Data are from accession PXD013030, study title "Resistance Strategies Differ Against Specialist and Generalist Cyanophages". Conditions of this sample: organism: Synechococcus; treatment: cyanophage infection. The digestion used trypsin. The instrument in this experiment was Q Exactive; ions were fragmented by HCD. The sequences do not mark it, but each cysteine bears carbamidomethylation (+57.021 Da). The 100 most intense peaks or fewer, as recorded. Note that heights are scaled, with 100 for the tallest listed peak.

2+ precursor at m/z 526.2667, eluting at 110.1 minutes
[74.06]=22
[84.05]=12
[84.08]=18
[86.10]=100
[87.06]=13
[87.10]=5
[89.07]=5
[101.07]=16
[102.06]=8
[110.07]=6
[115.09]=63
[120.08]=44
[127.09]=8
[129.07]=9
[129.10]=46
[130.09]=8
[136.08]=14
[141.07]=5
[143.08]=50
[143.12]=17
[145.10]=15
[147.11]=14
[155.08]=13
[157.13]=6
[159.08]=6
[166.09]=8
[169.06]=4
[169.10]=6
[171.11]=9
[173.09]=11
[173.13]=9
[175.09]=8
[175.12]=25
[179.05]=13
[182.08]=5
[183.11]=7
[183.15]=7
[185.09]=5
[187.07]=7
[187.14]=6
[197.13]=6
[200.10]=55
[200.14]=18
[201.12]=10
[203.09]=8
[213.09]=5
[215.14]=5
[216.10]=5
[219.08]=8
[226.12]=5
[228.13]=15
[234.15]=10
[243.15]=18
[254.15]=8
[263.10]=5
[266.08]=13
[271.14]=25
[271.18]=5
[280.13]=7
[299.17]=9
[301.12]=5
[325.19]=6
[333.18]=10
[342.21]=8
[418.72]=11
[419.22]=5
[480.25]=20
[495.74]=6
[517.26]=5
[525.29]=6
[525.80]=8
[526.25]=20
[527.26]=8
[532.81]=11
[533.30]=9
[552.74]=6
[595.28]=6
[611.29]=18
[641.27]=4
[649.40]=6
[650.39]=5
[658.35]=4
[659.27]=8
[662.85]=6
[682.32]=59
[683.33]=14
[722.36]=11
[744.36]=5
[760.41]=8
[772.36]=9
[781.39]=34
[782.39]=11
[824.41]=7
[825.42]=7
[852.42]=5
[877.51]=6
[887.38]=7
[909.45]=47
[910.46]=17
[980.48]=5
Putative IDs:
  AAGAVAMFGEK 0.99
Elemental formula: C46H74N12O14S
Calculated monoisotopic mass: 1050.5168 Da
Precursor neutral mass: 1050.519 Da
Order not fixed by the main ion series: G9-E10
Fragment matches:
a(2)	115.09
y(6)	682.32
b(3)	200.10
b(2)	143.08
y(9)	909.45
y(1)-H2O	129.10
immonium F	120.08
y(7)	781.39
b(4)	271.14
y(4)	480.25
immonium K-NH3	84.08
a(4)	243.15
y(5)	611.29
y(9) iso1	910.46
internal-GAV	228.13
y(6) iso1	683.33
y(1)	147.11
immonium E-H2O	84.05
y(7) iso1	782.39
y(3)	333.18
internal-AGAV	299.17
immonium E	102.06
y(1)-NH3	130.09
y(8)	852.42
precursor-H2O++	517.26
y(10)	980.48